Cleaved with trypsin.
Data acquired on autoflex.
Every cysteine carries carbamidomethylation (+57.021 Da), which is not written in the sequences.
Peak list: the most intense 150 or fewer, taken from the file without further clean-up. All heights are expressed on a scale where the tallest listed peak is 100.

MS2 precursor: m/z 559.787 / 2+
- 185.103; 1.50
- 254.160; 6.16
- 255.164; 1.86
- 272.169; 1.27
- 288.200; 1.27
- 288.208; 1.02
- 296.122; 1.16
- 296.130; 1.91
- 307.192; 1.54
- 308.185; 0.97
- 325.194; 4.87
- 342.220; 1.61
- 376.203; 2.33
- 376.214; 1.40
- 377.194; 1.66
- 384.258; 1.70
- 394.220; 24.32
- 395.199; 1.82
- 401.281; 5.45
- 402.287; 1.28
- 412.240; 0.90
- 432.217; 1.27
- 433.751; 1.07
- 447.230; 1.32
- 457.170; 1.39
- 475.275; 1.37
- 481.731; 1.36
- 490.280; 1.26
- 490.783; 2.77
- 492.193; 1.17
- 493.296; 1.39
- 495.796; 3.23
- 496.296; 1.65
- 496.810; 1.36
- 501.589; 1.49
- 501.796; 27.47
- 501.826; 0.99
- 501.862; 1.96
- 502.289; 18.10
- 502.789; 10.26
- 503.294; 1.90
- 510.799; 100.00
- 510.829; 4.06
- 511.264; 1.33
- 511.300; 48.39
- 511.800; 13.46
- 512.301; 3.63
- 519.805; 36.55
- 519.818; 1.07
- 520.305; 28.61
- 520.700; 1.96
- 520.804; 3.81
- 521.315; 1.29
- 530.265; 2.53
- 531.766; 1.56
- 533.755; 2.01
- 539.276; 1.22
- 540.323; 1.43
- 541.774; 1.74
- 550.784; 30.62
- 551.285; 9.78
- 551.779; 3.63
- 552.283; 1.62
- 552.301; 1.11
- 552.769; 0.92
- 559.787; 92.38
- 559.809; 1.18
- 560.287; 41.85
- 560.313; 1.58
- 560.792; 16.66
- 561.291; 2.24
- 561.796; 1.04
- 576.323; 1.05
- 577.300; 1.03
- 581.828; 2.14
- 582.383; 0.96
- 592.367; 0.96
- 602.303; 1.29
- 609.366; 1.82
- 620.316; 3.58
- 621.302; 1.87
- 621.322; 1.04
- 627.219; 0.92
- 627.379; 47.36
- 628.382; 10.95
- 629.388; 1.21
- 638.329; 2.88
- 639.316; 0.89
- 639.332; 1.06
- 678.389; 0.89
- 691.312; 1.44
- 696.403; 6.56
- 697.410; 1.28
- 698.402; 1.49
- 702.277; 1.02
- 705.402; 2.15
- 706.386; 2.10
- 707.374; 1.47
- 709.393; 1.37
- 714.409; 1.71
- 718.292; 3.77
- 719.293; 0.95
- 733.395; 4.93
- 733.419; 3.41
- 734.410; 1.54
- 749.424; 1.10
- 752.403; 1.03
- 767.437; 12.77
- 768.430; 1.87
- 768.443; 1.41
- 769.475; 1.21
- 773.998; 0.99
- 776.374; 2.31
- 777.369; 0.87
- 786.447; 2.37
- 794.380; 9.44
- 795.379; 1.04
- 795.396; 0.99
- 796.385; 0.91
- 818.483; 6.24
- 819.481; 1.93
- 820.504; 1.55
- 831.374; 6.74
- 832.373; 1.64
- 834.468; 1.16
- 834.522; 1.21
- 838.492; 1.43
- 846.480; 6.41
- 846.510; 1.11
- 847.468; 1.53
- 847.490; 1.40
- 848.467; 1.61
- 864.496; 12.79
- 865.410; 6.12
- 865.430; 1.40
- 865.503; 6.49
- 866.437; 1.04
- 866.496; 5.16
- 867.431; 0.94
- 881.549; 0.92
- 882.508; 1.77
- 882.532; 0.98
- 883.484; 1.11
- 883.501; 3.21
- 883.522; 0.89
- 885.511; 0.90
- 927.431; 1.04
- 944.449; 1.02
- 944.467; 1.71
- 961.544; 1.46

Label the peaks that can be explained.
b2 at 254.160, b2 13C at 255.164, y2 at 288.200, b3-H2O at 307.192, b3 at 325.194, y3-NH3 at 384.258, b4-H3PO4 at 394.220, y3 at 401.281, y3 13C at 402.287, y8²⁺ at 481.731, b4 at 492.193, prec-H3PO4²⁺ at 510.799, prec-H3PO4²⁺ 13C at 511.300, prec-H3PO4²⁺ 13C2 at 511.800, prec-H3PO4²⁺ 13C3 at 512.301, prec-H2O²⁺ at 550.784, prec-H2O²⁺ 13C at 551.285, prec²⁺ at 559.787, prec²⁺ 13C at 560.287, prec²⁺ 13C2 at 560.792, prec²⁺ 13C3 at 561.291, y5-H2O at 609.366, b6-H3PO4 at 620.316, b6-H3PO4 13C at 621.322, y5 at 627.379, y5 13C at 628.382, y5 13C2 at 629.388, y6-H3PO4 at 696.403, y6-H3PO4 13C at 697.410, b6 at 718.292, b6 13C at 719.293, b7-H3PO4 at 733.395, y7-H3PO4 at 767.437, y7-H3PO4 13C at 768.443, y6-H2O at 776.374, y6 at 794.380, y6 13C at 795.379, y6 13C2 at 796.385, b7 at 831.374, b7 13C at 832.373, b8-H3PO4 at 846.480, b8-H3PO4 13C at 847.490, y8-H3PO4 at 864.496, y7 at 865.410, y8-H3PO4 13C at 865.503, b8-NH3 at 927.431, b8 at 944.467

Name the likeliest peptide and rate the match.
RPAS(ph)PELLR
Certainty: 99%